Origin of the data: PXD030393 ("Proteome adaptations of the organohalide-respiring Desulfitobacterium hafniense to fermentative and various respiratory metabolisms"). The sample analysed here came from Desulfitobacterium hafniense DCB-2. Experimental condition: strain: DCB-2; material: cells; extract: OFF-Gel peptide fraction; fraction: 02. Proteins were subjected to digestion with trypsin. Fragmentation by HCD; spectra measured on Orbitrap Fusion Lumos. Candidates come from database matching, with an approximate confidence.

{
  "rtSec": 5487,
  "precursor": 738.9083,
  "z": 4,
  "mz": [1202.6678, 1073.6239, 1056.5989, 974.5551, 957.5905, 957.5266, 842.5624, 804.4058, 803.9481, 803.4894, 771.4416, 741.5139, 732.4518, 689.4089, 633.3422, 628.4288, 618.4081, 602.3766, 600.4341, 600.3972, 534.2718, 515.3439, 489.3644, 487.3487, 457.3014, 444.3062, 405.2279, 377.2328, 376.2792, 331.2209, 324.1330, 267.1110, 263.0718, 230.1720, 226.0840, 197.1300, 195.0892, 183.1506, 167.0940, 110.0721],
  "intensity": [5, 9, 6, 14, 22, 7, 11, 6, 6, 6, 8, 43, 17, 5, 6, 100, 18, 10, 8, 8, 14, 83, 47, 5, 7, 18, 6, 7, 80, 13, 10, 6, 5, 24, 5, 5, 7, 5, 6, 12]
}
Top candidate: [TMT6plex]-TIAIITDM[Oxidation]NQPLGHEVGNANEIK[TMT6plex]
ID confidence: 0.99
Runners-up: nothing close
Modifications: a TMT 6/10/11-plex tag on the N-terminus, oxidation on M8 and a TMT 6/10/11-plex tag on K23
Elemental formula: C122[13C]8H216N32[15N]2O41S
Theoretical neutral mass: 2951.5792 Da
Intensity explained: 91%
Source protein: Pyrimidine-nucleoside phosphorylase (Dhaf_3447, B8FPN3)
Order not fixed by the main ion series: M8-Q10, P11-H14, G17-N18
What each peak is: 110.07 Imm-H | 167.09 int GH-CO | 195.09 int GH | 230.17 cleaved tag | 263.07 int DM[Oxidation] | 267.11 int HE | 324.13 int GHE | 331.22 b1 | 376.28 y1 | 405.23 int PLGH | 444.31 b2 | 487.35 a3 | 489.36 y2 | 515.34 b3 | 534.27 int PLGHE | 600.40 y3-H2O | 600.43 a4 | 618.41 y3 | 628.43 b4 | 633.34 int PLGHEV | 732.45 y4 | 741.51 b5 | 803.49 y5 | 803.95 y13++ | 842.56 b6 | 957.53 y7-NH3 | 957.59 b7 | 974.56 y7 | 1056.60 y8-NH3 | 1073.62 y8 | 1202.67 y9